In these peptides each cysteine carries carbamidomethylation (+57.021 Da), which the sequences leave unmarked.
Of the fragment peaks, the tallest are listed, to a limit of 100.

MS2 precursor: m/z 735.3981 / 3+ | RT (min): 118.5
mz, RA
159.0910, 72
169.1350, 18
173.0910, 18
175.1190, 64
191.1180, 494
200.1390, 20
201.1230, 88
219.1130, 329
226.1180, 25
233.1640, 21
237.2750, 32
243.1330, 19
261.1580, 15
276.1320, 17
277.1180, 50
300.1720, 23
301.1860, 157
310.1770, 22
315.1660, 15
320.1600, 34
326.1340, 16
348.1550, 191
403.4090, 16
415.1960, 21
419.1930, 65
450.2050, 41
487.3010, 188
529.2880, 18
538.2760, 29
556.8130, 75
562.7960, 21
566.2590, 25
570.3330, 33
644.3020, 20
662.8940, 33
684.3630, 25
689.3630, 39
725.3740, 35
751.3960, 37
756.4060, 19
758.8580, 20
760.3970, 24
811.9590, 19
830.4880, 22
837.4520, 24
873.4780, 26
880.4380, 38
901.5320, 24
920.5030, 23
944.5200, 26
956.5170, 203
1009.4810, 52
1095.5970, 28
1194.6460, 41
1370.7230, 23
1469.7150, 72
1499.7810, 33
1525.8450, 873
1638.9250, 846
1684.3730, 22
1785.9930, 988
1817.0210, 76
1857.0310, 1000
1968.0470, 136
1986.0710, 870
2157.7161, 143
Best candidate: AFEAFLSNIVRPVASDIQAR [firm, 99%]
Molecular formula: C99H158N28O29 | Monoisotopic mass: 2203.1750 Da | Explained intensity: 83% | Cleavages seen: 12 of 19 | Organism: Rattus norvegicus | Order not shown by the fragments: A1-F2, S7-N8, I9-V10, P12-V13, S15-D16, I17-A19
Marked peaks: 175.1190 (y_1), 191.1180 (a_2), 201.1230 (int. LS), 219.1130 (b_2), 233.1640 (int. FL-28), 261.1580 (int. FL), 277.1180 (int. FE), 315.1660 (int. LSN), 320.1600 (a_3), 348.1550 (b_3), 419.1930 (b_4), 487.3010 (y_4), 556.8130 (y_10^2+), 566.2590 (b_5), 662.8940 (y_12^2+), 689.3630 (y_6), 760.3970 (y_7), 920.5030 (y_17-17^2+), 956.5170 (y_9), 1095.5970 (y_10-17), 1194.6460 (y_11-17), 1525.8450 (y_14), 1638.9250 (y_15), 1785.9930 (y_16), 1857.0310 (y_17), 1968.0470 (y_18-18), 1986.0710 (y_18)

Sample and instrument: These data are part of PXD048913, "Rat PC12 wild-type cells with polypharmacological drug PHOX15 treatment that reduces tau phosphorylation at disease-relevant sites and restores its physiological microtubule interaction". The sample was prepared from Rattus norvegicus. NGF-differentiated PC12 cells were lysed in 8 M urea, reduced, alkylated and digested with trypsin/Lys-C; phosphopeptides were enriched with TiO2. Nano-LC on a PepMap C18 column, 180 min gradient, Q Exactive, label-free quantification. Protein digestion was performed with trypsin. The instrument was Q Exactive.